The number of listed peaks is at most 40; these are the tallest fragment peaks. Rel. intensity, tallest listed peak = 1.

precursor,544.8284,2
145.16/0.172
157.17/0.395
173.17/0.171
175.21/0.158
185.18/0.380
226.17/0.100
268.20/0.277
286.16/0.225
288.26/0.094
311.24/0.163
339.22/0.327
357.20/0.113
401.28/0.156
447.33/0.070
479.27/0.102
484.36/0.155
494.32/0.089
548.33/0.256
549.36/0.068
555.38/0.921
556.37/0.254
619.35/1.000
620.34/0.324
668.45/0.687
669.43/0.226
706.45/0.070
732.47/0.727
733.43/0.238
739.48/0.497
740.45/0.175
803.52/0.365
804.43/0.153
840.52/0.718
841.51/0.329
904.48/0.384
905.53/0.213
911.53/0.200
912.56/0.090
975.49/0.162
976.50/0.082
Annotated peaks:
y1 175.21
y2 288.26
y3 401.28
y4 548.33
y5 619.35
y6 732.47
y7 803.52
y8 904.48
y9 975.49
b2 185.18
b3 286.16
b4 357.20
y9-18^2+ 479.27
b3-18 268.20
b4-18 339.22
a2 157.17
y4 isotope 549.36
y5 isotope 620.34
y6 isotope 733.43
y7 isotope 804.43
y8 isotope 905.53
y9 isotope 976.50
ID: LATAIAM(+15.99)IIR
Est. probability: 0.99
Molecular formula: C48H89N13O13S
Calculated monoisotopic mass: 1087.6424 Da
Precursor error: -0.1 ppm
Bonds covered: 9 of 9
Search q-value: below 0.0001
Source protein: Large ribosomal subunit protein uL13 (rplM, Q110D4)
Neutral mass: 1087.642 Da

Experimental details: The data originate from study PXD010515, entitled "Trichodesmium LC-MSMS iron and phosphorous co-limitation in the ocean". The sample comes from Trichodesmium erythraeum IMS101. Experimental condition: strain: IMS101. enzyme=trypsin. Acquired on Orbitrap Fusion. Low-resolution MS/MS; allow 0.5 m/z on fragment masses.